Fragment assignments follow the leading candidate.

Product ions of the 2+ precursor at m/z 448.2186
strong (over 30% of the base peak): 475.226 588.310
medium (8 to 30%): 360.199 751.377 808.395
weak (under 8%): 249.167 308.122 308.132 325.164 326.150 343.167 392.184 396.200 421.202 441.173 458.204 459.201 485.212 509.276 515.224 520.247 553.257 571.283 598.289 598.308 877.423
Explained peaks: 360.20 y(3) +QGR | 475.23 y(4) +D | 588.31 y(5) +L | 751.38 y(6) +Y | 808.40 y(7) +G | 308.12 b(3) +SGY | 458.20 y(4)-NH3 | 571.28 y(5)-NH3 | 392.18 int YLD
Peptide call: SGYLDQGR
Confidence in the match: near certain
Modifications: none
Calculated monoisotopic mass: 894.4195 Da
Mass error: +3.5 ppm
Intensity explained: 91%
Bond coverage: 5 of 7
Precursor neutral mass: 894.423 Da

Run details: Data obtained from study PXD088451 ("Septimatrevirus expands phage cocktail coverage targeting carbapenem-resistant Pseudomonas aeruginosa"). The digest was prepared with trypsin. Tandem mass spectra were obtained on timsTOF HT.